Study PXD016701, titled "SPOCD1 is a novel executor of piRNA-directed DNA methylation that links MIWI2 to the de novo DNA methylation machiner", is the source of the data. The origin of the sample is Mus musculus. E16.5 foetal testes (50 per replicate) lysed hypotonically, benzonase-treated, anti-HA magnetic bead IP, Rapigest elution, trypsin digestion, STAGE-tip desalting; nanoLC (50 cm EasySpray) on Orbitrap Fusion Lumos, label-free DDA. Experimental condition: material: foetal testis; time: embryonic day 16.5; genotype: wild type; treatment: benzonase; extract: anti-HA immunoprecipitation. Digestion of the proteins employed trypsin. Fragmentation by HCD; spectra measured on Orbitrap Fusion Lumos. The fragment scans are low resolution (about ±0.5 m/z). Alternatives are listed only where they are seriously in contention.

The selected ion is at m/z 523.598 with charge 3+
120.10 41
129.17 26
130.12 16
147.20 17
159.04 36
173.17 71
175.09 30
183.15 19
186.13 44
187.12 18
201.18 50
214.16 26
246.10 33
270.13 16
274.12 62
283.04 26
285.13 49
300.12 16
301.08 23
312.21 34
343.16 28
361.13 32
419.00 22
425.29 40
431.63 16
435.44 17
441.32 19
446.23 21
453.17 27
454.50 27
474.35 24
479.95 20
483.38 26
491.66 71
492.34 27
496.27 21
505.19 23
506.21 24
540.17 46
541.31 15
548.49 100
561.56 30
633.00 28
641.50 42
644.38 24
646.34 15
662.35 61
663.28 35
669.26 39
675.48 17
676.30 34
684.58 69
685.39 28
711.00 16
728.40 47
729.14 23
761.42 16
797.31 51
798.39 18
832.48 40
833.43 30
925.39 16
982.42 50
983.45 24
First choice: LSSWLGQQEDIHR
Match probability: 0.99
Mods: none
Chemical formula: C68H105N21O22
Explained intensity: 48%
Bond coverage: 12 of 12
Source protein: Patatin-like phospholipase domain-containing protein 7 (Pnpla7, A2AJ88)
Location: 807-819
Precursor neutral mass: 1567.772 Da
Residues whose order the peaks leave open: none
Peak annotations:
ion	m/z
imm(W)	159.04
a2	173.17
y1	175.09
b2-H2O	183.15
b2	201.18
b3-H2O	270.13
y2	312.21
y3	425.29
a4	446.23
b4	474.35
y8^2+	491.66
b9-H2O^2+	506.21
y4	540.17
y4 M+1	541.31
y9^2+	548.49
y10^2+	641.50
b6	644.38
y5	669.26
y11^2+	684.58
y12^2+	728.40
y6	797.31
y6 M+1	798.39
y7	925.39
y8	982.42
y8 M+1	983.45